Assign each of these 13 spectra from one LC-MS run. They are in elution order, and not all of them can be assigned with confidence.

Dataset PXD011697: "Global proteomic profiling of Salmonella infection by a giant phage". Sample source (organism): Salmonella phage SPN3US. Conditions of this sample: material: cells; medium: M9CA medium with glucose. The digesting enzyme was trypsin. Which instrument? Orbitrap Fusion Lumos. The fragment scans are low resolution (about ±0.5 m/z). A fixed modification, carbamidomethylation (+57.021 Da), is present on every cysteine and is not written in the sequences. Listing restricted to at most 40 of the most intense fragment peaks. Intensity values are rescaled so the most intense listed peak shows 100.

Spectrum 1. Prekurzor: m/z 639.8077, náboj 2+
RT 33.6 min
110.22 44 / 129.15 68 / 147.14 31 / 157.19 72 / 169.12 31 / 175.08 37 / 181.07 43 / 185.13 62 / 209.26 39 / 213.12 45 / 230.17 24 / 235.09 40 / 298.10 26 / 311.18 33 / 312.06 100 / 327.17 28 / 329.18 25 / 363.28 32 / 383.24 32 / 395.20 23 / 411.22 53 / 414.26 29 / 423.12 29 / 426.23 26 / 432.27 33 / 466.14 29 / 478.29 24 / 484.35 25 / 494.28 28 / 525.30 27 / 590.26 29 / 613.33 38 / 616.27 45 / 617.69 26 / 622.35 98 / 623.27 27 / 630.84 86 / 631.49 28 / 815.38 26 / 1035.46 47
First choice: unassigned
Neutral mass: 1277.601 Da

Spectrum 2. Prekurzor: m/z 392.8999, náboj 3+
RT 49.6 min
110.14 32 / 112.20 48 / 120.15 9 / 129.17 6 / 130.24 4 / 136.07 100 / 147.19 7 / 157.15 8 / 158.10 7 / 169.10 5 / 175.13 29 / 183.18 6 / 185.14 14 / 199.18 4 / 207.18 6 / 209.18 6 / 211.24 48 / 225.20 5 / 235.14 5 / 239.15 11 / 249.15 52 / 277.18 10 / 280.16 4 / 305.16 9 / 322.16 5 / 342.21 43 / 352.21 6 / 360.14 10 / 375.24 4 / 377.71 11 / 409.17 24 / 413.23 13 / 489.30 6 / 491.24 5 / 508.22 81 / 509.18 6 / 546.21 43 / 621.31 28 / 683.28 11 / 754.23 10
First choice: unassigned
Neutral mass: 1175.678 Da

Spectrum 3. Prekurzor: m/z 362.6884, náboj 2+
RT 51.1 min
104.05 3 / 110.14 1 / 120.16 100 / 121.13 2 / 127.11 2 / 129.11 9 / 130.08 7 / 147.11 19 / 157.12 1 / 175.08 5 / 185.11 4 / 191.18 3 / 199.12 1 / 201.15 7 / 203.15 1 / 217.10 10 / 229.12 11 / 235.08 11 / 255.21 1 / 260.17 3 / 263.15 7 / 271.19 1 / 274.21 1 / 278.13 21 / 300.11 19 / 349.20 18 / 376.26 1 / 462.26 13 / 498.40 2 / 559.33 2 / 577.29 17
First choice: unassigned
Neutral mass: 723.362 Da

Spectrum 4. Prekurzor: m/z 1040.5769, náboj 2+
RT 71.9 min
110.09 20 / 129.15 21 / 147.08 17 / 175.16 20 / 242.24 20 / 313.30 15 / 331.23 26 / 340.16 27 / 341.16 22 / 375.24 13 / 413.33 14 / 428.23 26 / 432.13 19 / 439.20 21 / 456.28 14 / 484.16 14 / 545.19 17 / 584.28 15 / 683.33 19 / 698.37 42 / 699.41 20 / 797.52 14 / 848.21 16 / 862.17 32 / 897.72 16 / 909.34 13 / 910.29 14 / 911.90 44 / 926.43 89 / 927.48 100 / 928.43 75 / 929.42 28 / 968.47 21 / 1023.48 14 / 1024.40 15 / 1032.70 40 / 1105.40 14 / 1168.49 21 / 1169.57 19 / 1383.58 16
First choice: IQASDVSLVLQPPQQTSIR
Match confidence: about even, 55%
Lower-ranked matches: none
Neutral mass: 2079.139 Da
Assignments:
926.43  y8
175.16  y1
242.24  b2
683.33  b7-H2O
584.28  y10^2
313.30  b3
797.52  b8-NH3
375.24  y3

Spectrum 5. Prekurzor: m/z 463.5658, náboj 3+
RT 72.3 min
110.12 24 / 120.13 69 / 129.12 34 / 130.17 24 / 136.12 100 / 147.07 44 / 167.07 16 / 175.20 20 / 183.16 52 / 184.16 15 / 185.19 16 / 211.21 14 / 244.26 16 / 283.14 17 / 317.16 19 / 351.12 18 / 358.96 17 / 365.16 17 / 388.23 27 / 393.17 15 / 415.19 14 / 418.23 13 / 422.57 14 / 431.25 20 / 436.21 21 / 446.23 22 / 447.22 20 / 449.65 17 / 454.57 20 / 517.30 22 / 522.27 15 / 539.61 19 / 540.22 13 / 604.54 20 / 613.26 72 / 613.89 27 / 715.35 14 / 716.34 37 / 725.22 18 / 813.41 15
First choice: YFREEFEAGIK
Match confidence: almost certain, 99%
Lower-ranked matches: none
Molecular formula: C65H93N15O19
Neutral mass: 1387.676 Da
Residues the ladder does not order: R3-E5, G9-I10
Assignments:
136.12  Imm-Y
613.26  y10^2
120.13  Imm-F
147.07  y1
129.12  y1-H2O
388.23  y4
517.30  y5
317.16  y3
539.61  y9^2
725.22  b5
283.14  a2

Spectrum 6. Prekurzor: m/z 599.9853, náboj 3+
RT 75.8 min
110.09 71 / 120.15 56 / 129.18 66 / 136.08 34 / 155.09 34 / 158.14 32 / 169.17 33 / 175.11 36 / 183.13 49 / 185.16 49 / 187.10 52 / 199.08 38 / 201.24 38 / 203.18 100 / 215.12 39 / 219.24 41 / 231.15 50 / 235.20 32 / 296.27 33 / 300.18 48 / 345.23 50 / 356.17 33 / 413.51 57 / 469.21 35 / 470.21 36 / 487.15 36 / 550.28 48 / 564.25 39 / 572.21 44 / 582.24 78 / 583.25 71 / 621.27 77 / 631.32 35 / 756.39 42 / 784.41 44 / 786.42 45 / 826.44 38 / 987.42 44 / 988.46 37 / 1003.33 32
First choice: unknown
Neutral mass: 1796.934 Da

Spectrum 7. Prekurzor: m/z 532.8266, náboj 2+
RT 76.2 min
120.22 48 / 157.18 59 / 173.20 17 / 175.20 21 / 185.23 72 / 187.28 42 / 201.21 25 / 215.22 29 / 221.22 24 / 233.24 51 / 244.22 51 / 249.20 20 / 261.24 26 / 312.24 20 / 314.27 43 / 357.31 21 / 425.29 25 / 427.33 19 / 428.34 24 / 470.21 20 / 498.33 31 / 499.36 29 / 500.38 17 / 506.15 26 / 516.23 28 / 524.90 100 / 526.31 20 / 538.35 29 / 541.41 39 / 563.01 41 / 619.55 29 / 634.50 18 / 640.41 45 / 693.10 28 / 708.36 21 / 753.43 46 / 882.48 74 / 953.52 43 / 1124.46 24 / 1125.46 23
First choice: unassigned
Neutral mass: 1063.639 Da

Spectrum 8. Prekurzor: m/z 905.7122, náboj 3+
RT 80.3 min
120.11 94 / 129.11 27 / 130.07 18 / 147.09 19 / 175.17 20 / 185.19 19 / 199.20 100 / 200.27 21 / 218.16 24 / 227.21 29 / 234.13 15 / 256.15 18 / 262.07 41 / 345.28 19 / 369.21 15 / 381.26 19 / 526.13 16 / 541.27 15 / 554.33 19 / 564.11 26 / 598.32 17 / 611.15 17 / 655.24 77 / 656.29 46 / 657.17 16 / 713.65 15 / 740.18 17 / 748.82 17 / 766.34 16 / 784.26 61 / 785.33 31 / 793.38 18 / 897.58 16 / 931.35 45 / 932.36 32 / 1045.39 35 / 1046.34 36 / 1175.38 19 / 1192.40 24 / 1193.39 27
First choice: not identified
Neutral mass: 2714.115 Da

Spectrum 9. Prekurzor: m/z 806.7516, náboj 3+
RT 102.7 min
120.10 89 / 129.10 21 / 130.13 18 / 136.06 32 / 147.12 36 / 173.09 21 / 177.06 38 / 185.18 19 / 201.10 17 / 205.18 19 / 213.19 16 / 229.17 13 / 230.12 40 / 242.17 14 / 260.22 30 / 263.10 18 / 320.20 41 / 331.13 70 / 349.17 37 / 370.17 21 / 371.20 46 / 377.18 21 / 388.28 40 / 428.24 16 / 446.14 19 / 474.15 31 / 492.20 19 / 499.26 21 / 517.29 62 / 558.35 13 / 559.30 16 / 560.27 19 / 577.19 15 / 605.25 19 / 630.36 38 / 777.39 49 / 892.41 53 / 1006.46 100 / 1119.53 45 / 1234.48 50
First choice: none found
Neutral mass: 2417.233 Da

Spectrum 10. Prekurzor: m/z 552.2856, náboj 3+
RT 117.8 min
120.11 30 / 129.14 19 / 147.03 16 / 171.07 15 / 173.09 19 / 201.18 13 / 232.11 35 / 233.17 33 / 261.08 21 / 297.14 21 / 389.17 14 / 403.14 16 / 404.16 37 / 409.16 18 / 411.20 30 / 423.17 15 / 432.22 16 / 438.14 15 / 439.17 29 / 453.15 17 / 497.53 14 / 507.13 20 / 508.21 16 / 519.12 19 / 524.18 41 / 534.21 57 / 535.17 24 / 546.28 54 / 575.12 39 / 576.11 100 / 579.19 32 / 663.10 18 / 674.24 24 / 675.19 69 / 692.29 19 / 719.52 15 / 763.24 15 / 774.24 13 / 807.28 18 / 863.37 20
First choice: none found
Neutral mass: 1653.835 Da

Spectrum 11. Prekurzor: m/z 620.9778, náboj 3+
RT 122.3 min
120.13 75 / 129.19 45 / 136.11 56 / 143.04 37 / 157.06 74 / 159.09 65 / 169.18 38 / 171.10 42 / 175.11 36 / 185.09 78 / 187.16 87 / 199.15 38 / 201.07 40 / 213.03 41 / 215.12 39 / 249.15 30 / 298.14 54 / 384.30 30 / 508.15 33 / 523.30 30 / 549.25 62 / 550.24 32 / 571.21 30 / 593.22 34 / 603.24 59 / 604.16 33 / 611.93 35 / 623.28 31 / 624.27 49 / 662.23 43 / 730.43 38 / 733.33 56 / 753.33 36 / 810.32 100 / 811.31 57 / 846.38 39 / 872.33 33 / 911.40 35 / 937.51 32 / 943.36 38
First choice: unassigned
Neutral mass: 1859.912 Da

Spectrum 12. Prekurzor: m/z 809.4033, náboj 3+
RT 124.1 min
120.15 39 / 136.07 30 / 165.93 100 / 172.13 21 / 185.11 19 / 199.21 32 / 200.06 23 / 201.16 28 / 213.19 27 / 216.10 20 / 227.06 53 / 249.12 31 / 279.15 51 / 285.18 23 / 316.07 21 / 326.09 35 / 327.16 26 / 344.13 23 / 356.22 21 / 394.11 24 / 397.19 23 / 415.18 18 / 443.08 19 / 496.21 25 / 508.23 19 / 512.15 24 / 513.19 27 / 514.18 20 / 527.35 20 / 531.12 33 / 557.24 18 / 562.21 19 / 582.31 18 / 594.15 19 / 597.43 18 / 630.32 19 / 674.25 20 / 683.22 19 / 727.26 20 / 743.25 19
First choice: not identified
Neutral mass: 2425.188 Da

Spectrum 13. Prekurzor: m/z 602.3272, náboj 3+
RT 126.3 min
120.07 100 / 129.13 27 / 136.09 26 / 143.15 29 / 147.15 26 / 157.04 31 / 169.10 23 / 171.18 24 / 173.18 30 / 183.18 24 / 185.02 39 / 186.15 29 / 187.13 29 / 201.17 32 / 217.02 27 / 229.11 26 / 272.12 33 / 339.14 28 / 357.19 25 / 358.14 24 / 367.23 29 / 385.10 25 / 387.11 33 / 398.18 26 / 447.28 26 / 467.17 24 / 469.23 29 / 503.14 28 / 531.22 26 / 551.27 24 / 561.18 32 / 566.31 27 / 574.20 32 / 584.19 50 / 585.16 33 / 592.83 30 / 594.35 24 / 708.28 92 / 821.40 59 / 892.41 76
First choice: no peptide assigned
Neutral mass: 1803.960 Da